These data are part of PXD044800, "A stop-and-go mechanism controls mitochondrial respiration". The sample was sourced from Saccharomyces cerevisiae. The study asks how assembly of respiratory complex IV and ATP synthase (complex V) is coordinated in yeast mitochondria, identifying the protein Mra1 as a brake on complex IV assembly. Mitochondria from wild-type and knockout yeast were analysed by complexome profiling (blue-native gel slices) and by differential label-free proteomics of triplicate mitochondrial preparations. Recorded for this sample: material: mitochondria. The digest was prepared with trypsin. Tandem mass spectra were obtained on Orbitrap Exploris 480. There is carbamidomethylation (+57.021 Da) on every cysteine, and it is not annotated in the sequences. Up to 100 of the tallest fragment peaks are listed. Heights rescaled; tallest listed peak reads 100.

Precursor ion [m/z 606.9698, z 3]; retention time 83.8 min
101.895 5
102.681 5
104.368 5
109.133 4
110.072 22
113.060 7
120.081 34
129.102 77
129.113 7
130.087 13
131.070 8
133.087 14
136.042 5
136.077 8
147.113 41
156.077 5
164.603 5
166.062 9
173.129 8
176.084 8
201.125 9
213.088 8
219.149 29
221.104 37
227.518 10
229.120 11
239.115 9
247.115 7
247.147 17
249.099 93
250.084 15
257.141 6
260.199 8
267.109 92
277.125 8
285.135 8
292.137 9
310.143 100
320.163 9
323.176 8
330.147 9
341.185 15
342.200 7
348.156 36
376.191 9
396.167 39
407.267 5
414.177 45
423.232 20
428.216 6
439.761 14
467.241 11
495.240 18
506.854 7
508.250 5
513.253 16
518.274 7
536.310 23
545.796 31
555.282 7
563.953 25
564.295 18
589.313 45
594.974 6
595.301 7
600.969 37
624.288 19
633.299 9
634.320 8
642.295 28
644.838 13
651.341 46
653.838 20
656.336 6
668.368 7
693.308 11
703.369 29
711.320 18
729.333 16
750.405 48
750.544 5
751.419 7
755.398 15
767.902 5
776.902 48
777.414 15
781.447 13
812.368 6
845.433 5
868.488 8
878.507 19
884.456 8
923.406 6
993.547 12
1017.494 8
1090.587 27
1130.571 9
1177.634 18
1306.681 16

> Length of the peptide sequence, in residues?
It has 15 residues.

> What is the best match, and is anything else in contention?
#1 EHFVESPDKVDLIM[+31.9898]K | high, 90%

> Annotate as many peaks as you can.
[(110.072, "immonium H"), (120.081, "immonium F"), (129.102, "y1-H2O+"), (130.087, "y1-NH3+"), (147.113, "y1+"), (201.125, "int. VE-CO"), (213.088, "int. PD"), (219.149, "int. FV-CO"), (229.120, "int. VE"), (239.115, "a2+"), (247.147, "int. FV"), (249.099, "b2-H2O+"), (257.141, "int. HF-CO"), (267.109, "b2+"), (277.125, "int. IM[+31.9898]"), (285.135, "int. HF"), (310.143, "y2+"), (341.185, "int. PDK"), (376.191, "int. FVE"), (396.167, "b3-H2O+"), (414.177, "b3+"), (423.232, "y3+"), (428.216, "int. SPDK"), (439.761, "y7++"), (495.240, "b4-H2O+"), (513.253, "b4+"), (518.274, "y13+++"), (536.310, "y4+"), (545.796, "y9++"), (555.282, "int. PDKVD"), (589.313, "y10++"), (600.969, "precursor-H2O+++"), (624.288, "b5-H2O+"), (633.299, "b11-H2O++"), (634.320, "y5-NH3+"), (642.295, "b5+"), (644.838, "y11-H2O++"), (651.341, "y5+"), (653.838, "y11++"), (668.368, "int. PDKVDL"), (703.369, "y12++"), (711.320, "b6-H2O+"), (729.333, "b6+"), (750.405, "y6+"), (755.398, "b13++"), (767.902, "y13-H2O++"), (776.902, "y13++"), (845.433, "y14++"), (878.507, "y7+"), (923.406, "b8-H2O+"), (993.547, "y8+"), (1090.587, "y9+"), (1177.634, "y10+"), (1306.681, "y11+")]